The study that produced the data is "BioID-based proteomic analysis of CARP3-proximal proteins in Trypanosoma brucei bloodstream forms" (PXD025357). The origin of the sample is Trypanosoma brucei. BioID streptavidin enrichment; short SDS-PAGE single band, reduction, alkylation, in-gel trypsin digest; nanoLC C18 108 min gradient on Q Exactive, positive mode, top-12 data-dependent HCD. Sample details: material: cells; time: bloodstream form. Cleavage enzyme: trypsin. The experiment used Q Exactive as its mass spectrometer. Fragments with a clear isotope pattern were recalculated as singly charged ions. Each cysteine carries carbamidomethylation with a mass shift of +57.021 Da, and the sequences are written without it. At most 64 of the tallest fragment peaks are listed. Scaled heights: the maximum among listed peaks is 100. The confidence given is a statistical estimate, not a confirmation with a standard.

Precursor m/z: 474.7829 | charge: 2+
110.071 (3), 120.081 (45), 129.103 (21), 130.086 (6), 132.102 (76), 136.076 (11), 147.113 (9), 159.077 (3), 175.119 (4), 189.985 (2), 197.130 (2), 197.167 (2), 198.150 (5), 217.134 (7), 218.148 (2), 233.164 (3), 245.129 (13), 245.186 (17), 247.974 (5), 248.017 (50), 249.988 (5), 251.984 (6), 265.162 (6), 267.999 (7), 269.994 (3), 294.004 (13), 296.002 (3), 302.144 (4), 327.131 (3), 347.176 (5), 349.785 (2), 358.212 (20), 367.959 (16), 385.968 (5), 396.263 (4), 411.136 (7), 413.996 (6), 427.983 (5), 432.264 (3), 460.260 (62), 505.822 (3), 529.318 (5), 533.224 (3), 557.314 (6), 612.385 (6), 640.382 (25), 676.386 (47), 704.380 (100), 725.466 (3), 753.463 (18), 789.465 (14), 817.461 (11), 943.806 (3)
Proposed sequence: KAM(ox)LPFLL, 99%
PTMs: oxidation on M3; Elemental formula: C46H77N9O10S; Monoisotopic mass: 947.5514 Da; Precursor mass error: -0.2 ppm; Bonds covered: 5 of 7; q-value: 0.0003; Residues the ladder does not order: K1-M3
Explained peaks:
110.071 3 ?
120.081 45 immonium F
129.103 21 ?
130.086 6 ?
132.102 76 y1+
136.076 11 ?
147.113 9 ?
159.077 3 ?
175.119 4 ?
189.985 2 ?
197.130 2 ?
197.167 2 ?
198.150 5 ?
217.134 7 int(PF-CO)
218.148 2 ?
233.164 3 ?
245.129 13 int(PF)
245.186 17 y2+
247.974 5 ?
248.017 50 ?
249.988 5 ?
251.984 6 ?
265.162 6 ?
267.999 7 ?
269.994 3 ?
294.004 13 ?
296.002 3 ?
302.144 4 ?
327.131 3 ?
347.176 5 b3+
349.785 2 ?
358.212 20 int(LPF)
367.959 16 ?
385.968 5 ?
396.263 4 b4-CH4SO+
411.136 7 ?
413.996 6 ?
427.983 5 ?
432.264 3 a4+
460.260 62 b4+
505.822 3 ?
529.318 5 a5+
533.224 3 ?
557.314 6 b5+
612.385 6 ?
640.382 25 b6-CH4SO+
676.386 47 a6+
704.380 100 b6+
725.466 3 ?
753.463 18 b7-CH4SO+
789.465 14 a7+
817.461 11 b7+
943.806 3 ?